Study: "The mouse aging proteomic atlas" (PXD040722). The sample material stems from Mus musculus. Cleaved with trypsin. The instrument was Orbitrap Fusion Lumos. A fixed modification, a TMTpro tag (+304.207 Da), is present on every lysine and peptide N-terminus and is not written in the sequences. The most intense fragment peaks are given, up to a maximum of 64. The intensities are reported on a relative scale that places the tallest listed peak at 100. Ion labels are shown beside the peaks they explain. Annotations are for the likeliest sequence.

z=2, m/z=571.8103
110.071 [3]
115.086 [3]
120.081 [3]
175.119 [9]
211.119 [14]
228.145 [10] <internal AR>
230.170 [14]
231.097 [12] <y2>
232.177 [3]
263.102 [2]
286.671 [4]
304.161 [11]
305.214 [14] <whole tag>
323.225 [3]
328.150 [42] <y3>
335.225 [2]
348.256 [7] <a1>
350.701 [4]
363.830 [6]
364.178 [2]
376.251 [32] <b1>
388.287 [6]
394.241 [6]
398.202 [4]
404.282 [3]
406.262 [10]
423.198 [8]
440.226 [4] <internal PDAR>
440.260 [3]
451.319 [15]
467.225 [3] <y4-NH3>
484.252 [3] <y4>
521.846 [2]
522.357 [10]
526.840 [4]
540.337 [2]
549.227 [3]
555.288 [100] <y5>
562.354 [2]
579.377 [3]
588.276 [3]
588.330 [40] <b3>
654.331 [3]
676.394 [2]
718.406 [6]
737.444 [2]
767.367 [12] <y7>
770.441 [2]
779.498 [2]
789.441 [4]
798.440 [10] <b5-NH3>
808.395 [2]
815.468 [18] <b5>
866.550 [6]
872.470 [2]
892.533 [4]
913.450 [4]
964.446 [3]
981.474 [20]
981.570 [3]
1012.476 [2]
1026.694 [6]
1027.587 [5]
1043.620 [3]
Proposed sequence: APDARPPD
Confidence in the match: 95%
Modifications: only the fixed ones
Chemical formula: C43[13C]7H80N12[15N]2O16
Matched intensity: 55%
Cleavages seen: 5 of 7
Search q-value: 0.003
Protein: Transmembrane protein 51 (Tmem51, Q99LG1)
Protein positions: 242-249
Protein's organism: Mus musculus
Stretches of unproven order: P2-D3, P7-D8